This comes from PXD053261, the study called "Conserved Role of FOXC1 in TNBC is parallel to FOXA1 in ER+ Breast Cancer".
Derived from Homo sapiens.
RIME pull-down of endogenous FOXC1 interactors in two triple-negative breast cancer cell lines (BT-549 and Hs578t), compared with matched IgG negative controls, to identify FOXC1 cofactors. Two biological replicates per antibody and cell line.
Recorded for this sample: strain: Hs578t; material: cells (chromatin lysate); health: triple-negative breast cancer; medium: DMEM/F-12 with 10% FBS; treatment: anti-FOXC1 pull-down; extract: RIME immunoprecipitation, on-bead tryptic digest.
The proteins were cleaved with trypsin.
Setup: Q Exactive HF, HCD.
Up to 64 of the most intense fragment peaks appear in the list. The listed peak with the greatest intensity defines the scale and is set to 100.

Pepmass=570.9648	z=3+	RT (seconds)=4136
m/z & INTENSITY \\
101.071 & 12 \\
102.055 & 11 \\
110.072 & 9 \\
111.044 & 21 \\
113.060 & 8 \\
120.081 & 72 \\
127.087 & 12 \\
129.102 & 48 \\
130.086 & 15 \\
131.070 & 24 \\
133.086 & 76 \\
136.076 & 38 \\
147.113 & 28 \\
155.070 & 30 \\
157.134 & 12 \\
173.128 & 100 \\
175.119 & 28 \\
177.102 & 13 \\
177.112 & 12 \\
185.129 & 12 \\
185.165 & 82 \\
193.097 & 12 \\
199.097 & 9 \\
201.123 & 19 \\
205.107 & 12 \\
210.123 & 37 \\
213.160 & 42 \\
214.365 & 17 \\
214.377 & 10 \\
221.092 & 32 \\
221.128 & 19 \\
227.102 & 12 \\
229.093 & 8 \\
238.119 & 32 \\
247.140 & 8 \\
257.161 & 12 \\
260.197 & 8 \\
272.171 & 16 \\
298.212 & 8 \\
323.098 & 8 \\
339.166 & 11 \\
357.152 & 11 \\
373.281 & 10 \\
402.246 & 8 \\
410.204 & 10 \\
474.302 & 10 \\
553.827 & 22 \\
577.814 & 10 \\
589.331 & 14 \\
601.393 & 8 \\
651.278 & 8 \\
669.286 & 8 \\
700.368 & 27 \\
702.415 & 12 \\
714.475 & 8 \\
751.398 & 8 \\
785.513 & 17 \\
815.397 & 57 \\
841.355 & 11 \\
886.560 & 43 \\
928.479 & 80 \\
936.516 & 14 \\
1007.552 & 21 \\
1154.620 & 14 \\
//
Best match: SLNNQFASFIDK(lac)VR (75%)
Observed mass: 1709.873 Da
Assignments: 101.07 is immonium Q; 120.08 is immonium F; 173.13 is a2+; 175.12 is y1+; 201.12 is b2+; 257.16 is y2-NH3+; 357.15 is int. NNQ; 474.30 is y3+; 577.81 is y9++; 589.33 is y4+; 702.42 is y5+; 936.52 is y7+; 1007.55 is y8+; 1154.62 is y9+